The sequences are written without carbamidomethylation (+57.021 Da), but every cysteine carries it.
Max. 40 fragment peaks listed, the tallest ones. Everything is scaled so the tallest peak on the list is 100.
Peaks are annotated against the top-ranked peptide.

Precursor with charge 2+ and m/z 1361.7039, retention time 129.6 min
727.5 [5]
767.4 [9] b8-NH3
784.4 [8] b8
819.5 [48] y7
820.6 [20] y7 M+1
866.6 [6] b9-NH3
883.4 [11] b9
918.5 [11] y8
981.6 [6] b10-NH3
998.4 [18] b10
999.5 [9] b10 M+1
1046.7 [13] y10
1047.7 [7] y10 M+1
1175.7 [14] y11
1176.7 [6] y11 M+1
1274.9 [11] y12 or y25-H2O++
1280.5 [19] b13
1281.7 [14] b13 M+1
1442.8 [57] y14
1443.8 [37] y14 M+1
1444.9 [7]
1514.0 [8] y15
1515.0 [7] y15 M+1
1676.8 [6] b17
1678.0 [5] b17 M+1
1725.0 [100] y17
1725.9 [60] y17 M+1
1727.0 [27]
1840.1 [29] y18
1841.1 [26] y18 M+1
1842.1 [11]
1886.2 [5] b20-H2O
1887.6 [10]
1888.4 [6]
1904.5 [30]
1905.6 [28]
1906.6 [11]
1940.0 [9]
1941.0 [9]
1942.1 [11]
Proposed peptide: GVDLGENVVDPNAPAVEGAVPVFDITK
Probability correct: 90%
Formula: C121H192N30O41 | Error: +2.6 ppm | Cleavages seen: 9 of 26 | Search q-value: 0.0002 | Source protein: Cytochrome c domain-containing protein (B9G79_16900, A0A1Z3NCF9) | Protein positions: 36-62 | Protein's organism: Bdellovibrio bacteriovorus | Precursor neutral mass: 2721.393 Da | Stretches of unproven order: G1-V8, P11-N12, P14-V16, G18-A19, P21-K27

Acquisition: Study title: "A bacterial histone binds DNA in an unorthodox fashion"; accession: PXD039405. Recorded for this sample: organism: Bdellovibrio bacteriovorus; material: cells; extract: sucrose gradient top fraction (soluble cytosolic proteins); method: LTQ Orbitrap Velos, CID, 120 min stepped gradient. The proteins underwent trypsin digestion. Ion dissociation was performed by CID. MS2 resolution: low (0.5 m/z tolerance).